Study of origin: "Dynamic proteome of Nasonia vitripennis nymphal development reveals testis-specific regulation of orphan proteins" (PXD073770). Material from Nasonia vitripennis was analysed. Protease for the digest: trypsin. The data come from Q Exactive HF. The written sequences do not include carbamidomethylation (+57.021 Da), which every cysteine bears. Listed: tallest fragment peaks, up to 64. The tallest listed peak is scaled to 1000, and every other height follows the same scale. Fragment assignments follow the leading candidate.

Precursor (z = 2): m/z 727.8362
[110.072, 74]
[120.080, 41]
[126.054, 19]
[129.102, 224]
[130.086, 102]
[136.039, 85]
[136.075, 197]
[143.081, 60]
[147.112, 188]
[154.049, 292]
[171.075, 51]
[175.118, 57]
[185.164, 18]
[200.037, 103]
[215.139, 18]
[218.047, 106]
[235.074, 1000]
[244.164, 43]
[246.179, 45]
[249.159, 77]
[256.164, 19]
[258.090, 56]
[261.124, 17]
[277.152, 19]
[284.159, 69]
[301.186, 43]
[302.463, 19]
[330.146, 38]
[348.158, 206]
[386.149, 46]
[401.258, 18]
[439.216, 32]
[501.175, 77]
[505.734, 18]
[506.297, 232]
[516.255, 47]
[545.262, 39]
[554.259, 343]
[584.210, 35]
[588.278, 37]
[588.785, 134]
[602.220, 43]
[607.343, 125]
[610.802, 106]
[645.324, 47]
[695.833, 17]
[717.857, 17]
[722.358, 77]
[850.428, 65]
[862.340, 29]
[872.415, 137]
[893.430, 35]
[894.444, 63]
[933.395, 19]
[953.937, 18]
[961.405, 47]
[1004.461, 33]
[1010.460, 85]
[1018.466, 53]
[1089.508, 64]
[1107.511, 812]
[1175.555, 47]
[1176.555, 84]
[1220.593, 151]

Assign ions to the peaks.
[(147.11, "y1"), (246.18, "y2"), (506.30, "y4"), (607.34, "y5"), (850.43, "y7"), (1010.46, "y8"), (505.73, "y8²⁺"), (1107.51, "y9"), (554.26, "y9²⁺"), (1220.59, "y10"), (610.80, "y10²⁺"), (235.07, "b2"), (348.16, "b3"), (129.10, "y1-H2O"), (130.09, "y1-NH3"), (1089.51, "y9-H2O"), (171.08, "b2-CH4SO"), (284.16, "b3-CH4SO"), (330.15, "b3-H2O"), (695.83, "precursor-CH4SO²⁺"), (258.09, "int PC"), (261.12, "int M[+15.9949]L"), (386.15, "int PCQ"), (501.18, "int PCQD"), (602.22, "int PCQDT"), (136.08, "imm. Y")]

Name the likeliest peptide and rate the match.
SM[+15.9949]LPCQDTPYVK
Posterior probability: 0.99

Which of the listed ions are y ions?
y1, y2, y4, y5, y7, y8, y9 and y10.

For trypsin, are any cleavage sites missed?
No.

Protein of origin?
Leukotriene A(4) hydrolase (A0A7M7G9D0), residues 185 to 196.